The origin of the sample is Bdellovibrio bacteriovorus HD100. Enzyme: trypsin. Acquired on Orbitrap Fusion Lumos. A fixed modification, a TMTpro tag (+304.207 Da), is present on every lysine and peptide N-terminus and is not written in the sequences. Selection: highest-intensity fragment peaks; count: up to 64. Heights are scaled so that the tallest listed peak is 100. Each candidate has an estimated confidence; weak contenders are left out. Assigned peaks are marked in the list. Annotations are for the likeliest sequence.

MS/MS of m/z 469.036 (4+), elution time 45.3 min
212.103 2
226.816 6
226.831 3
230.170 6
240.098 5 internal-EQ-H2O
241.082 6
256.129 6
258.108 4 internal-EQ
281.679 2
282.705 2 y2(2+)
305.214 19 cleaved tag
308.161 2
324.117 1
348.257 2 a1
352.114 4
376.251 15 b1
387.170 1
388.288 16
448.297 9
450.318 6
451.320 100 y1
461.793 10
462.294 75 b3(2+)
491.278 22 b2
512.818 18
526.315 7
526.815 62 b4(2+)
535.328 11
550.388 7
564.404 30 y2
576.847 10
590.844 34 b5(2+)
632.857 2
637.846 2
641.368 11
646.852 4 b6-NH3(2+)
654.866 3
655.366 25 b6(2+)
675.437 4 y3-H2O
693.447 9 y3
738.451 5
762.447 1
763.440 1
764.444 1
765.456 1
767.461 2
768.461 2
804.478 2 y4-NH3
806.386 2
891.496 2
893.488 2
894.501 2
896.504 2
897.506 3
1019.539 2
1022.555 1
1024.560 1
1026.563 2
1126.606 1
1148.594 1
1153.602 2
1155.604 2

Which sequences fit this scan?
ADKEQEIK, probability 0.99

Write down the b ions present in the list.
b1, b2, b3, b4, b5 and b6.

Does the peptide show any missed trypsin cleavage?
1, C-terminal to K3.